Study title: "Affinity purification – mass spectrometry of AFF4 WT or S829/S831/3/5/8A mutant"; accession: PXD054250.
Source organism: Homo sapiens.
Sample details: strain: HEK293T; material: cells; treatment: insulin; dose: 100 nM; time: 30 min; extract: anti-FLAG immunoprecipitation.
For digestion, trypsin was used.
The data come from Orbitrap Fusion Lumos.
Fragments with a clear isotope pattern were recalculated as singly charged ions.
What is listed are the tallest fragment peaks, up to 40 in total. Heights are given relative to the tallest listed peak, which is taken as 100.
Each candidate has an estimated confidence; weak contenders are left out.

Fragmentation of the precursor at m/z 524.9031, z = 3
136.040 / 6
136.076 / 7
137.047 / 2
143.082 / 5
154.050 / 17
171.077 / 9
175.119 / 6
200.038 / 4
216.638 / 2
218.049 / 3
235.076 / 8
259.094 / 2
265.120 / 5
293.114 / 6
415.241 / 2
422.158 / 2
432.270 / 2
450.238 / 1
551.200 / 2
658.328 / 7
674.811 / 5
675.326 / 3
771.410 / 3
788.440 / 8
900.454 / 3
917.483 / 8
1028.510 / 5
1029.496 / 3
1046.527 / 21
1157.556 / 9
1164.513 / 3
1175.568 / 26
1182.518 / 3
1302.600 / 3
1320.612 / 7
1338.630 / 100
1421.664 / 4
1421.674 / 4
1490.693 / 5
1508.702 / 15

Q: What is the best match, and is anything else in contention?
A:
* SM[+15.9949]YEEEINETRR | very high

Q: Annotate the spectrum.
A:
  136.076 imm(Y)
  171.077 b2-CH4SO
  175.119 y1
  216.638 y3++
  235.076 b2
  259.094 internal-EE
  265.120 internal-YE-CO
  293.114 internal-YE
  415.241 y3-NH3
  422.158 internal-YEE
  432.270 y3
  450.238 y7-H2O++
  551.200 internal-YEEE
  658.328 y5-NH3
  771.410 y6-NH3
  788.440 y6
  900.454 y7-NH3
  917.483 y7
  1028.510 y8-H2O
  1029.496 y8-NH3
  1046.527 y8
  1157.556 y9-H2O
  1175.568 y9
  1320.612 y10-H2O
  1338.630 y10
  1421.674 y11-CH4SO

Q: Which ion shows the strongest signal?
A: m/z 1338.630 is identified as y10, representing the last 10 residues (YEEEINETRR), charge 1+.

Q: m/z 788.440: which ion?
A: m/z 788.440 is assigned as y6, that is, the last 6 residues (INETRR), charge 1+.

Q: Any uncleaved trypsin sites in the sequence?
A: n = 1; after R11.